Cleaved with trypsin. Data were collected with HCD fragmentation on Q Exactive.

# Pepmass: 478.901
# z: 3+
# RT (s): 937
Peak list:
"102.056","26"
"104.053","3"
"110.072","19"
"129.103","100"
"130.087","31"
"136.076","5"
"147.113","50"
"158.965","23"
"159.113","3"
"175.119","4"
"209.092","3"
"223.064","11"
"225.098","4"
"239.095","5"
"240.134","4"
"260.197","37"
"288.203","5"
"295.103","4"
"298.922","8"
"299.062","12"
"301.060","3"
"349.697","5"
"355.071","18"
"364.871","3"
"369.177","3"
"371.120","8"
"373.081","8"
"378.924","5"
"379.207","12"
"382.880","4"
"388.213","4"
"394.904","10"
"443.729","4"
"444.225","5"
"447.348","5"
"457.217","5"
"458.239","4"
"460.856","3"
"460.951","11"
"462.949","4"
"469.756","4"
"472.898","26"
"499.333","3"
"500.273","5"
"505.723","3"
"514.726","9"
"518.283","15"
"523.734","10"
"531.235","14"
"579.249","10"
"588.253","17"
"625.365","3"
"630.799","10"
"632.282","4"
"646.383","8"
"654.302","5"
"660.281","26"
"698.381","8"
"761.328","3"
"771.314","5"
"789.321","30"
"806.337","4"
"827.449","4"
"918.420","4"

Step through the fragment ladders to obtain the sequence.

The precursor has m/z 478.901 and charge 3+, which gives a neutral mass of 1433.681 Da.

The y ions, taken from the C-terminus, build up from water plus a proton (19.018):
y1 147.113: +128.095 = K
y2 260.197: +113.084 = L/I
y4 518.283: +258.086 = possibly E + E
y5 646.383: +128.100 = K
Gap from the last y ion to MH+: 788.31 = a stretch that the mass alone does not identify

b ladder as read from the N-terminus, with a proton (1.007) as the base:
b 531.235: +530.228 = a stretch that the mass alone does not identify
b 660.281: +129.046 = E
b 789.321: +129.040 = E

Putting the steps together: [gap 530.228]EEK[gap 258.086]LK. This is not a full sequence. L is written for L/I.

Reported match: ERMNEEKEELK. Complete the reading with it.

Gap 530.228 -> ERMN (530.227)
Gap 258.086 -> EE (258.085)
Calculated mass 1433.682 Da; observed 1433.681 Da.

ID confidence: 99%
Assignments:
147.113 → y1
260.197 → y2
518.283 → y4
646.383 → y5
388.213 → y6++
531.235 → b4
660.281 → b5
789.321 → b6
523.734 → b8++
588.253 → b9++
129.103 → y1-H2O
130.087 → y1-NH3
500.273 → y4-H2O
379.207 → y6-H2O++
443.729 → y7-H2O++
444.225 → y7-NH3++
771.314 → b6-H2O
514.726 → b8-H2O++
579.249 → b9-H2O++
102.056 → a1
632.282 → a5
761.328 → a6
472.898 → prec-H2O+++
104.053 → imm M